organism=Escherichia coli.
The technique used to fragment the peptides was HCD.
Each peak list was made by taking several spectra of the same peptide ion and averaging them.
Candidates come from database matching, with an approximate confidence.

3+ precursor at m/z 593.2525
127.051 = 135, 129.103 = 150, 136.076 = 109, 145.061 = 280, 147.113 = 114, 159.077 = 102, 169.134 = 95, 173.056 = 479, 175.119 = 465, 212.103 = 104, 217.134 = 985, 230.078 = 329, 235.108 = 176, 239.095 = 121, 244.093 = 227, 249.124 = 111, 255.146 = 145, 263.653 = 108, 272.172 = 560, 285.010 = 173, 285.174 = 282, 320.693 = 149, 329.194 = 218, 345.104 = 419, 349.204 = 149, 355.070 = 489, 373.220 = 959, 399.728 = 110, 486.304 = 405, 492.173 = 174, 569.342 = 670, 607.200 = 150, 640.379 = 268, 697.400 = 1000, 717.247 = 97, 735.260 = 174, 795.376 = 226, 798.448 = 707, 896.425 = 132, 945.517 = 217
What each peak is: [(175.119, "y1"), (272.172, "y2"), (373.220, "y3"), (486.304, "y4"), (795.376, "y7"), (896.425, "y8"), (173.056, "b2"), (230.078, "b3"), (345.104, "b4"), (492.173, "b5"), (607.200, "b6"), (735.260, "b7"), (255.146, "y2-NH3"), (569.342, "y5-H3PO4"), (285.174, "y5-H3PO4^2+"), (640.379, "y6-H3PO4"), (320.693, "y6-H3PO4^2+"), (697.400, "y7-H3PO4"), (349.204, "y7-H3PO4^2+"), (798.448, "y8-H3PO4"), (399.728, "y8-H3PO4^2+"), (945.517, "y9-H3PO4"), (717.247, "b7-H2O"), (145.061, "a2"), (159.077, "internal TG"), (244.093, "internal DQ"), (249.124, "internal FT")]
First choice: DGGDFDQFTGAT[Phospho]ITPR
Estimated confidence: very strong, 99%
Close rivals: -
Modified residues: phosphorylation on T12; Monoisotopic mass: 1776.7356 Da; Explained intensity: 75%; Backbone bonds with an ion: 12 of 15; Protein match: Ion-translocating oxidoreductase complex subunit G (rsxG, P77285); Protein positions: 163-178; Taxon: Escherichia coli